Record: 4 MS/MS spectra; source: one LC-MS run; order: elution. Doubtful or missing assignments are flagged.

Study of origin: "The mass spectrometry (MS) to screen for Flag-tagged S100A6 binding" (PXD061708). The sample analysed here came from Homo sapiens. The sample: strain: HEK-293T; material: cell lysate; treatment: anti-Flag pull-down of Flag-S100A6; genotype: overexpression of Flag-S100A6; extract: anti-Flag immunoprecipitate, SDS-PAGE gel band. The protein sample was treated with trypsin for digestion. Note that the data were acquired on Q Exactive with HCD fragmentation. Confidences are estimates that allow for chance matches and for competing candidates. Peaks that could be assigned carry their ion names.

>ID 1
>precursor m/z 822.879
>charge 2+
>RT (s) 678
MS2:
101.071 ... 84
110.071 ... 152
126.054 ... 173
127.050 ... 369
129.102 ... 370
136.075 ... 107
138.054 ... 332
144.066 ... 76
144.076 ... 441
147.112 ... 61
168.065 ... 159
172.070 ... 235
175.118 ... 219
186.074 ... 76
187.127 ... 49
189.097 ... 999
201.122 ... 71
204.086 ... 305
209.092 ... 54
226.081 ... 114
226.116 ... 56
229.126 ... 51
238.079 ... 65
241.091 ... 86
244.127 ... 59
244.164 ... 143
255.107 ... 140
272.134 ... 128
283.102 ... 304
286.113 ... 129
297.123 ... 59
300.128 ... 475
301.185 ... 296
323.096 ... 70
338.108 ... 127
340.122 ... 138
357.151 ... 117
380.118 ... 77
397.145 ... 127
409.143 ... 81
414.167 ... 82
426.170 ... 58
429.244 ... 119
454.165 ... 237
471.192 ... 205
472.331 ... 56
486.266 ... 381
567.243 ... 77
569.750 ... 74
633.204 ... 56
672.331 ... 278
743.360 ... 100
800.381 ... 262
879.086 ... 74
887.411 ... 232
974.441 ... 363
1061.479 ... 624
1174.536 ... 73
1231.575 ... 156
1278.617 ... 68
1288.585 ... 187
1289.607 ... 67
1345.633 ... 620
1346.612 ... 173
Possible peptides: unidentified

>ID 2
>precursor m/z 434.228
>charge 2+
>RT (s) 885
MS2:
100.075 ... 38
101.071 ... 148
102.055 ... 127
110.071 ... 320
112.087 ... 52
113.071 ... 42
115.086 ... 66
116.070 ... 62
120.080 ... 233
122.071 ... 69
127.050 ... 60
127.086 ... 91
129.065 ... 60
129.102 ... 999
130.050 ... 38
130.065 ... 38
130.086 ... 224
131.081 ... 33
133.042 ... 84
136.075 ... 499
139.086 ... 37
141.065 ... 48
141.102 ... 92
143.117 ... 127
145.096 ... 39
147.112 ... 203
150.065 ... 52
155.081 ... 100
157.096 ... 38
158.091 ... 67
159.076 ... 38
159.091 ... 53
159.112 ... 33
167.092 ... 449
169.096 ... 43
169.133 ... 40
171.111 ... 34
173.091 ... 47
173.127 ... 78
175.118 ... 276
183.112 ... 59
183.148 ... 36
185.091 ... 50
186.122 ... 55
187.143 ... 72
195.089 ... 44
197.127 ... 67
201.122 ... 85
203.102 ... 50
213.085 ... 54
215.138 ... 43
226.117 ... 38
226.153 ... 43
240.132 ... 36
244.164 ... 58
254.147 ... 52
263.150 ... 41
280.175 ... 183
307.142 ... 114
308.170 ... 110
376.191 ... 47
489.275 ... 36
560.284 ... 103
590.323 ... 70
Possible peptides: no peptide assigned

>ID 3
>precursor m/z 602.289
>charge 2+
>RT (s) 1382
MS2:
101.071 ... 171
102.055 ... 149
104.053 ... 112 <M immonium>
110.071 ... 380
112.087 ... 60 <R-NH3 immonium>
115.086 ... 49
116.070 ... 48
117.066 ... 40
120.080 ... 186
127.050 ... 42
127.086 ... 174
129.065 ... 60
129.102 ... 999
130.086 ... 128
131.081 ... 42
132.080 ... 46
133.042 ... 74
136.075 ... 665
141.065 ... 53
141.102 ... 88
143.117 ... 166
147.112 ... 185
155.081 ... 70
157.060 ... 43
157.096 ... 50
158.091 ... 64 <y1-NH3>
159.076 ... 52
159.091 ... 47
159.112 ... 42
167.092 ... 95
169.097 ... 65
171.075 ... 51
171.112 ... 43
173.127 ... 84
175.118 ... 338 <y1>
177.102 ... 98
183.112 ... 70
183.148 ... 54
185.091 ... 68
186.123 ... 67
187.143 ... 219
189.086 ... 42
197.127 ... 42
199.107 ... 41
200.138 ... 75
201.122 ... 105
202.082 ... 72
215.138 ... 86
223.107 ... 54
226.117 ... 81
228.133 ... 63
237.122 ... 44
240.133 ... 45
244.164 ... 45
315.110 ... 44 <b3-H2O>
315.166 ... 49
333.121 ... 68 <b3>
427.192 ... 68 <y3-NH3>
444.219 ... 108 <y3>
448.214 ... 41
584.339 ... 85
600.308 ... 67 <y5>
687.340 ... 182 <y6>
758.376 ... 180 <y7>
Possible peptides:
* MSNLASGVPD(cam)R - more likely than not, 75%

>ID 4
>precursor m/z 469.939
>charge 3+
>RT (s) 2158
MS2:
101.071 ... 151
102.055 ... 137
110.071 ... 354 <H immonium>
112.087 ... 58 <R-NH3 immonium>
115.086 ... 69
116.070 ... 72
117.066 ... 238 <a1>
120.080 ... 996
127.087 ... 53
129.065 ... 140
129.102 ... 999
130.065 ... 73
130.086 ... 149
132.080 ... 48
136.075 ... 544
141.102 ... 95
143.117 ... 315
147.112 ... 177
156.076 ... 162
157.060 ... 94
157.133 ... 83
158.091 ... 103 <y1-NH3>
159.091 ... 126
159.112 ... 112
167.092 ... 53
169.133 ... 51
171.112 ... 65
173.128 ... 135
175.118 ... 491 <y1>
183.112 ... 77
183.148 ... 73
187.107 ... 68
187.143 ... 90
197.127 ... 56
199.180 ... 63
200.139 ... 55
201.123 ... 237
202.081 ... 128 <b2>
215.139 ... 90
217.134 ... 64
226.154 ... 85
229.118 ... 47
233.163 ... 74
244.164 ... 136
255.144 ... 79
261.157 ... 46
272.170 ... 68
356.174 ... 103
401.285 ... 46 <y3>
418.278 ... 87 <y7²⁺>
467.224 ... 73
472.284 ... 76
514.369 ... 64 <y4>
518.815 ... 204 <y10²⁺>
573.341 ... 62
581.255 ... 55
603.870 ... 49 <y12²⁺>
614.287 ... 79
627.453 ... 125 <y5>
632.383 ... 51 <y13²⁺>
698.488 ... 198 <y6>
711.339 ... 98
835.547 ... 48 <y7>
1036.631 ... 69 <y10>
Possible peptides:
* (cam)-SGGLGGSHALLLLR - about even, 55%